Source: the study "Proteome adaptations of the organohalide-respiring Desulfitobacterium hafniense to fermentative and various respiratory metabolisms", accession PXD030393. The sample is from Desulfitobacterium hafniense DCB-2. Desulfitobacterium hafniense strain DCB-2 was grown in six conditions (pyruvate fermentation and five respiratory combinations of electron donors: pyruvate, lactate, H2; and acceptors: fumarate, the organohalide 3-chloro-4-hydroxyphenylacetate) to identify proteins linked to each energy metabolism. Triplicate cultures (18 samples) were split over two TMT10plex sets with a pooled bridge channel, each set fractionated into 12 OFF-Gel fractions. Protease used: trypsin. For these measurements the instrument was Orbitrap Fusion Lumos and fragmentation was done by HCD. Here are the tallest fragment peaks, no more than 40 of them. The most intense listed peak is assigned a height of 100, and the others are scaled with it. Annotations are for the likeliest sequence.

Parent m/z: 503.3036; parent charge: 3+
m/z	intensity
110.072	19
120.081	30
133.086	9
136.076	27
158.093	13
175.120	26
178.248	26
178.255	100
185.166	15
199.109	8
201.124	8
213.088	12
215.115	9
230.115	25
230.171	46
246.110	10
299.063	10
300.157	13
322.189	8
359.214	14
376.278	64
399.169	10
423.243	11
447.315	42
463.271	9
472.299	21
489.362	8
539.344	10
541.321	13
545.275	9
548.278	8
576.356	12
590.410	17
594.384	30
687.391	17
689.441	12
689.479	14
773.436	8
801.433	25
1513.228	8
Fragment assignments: 376.278 [y1], 447.315 [y2], 594.384 [y3], 359.214 [b1], 472.299 [b2], 687.391 [b4], 801.433 [b5], 541.321 [b3-H2O], 773.436 [a5], 120.081 [F immonium], 230.171 [whole tag]
Peptide: [TMT6plex]-ELSQNIFAK[TMT6plex]
Confidence in the match: firm, 99%
Mods: a TMT 6/10/11-plex tag on the N-terminus and a TMT 6/10/11-plex tag on K9
Elemental formula: C63[13C]8H116N14[15N]2O19
Precursor error: +5.2 ppm
Explained intensity: 40%
Taxon: Desulfitobacterium hafniense
Precursor neutral mass: 1506.889 Da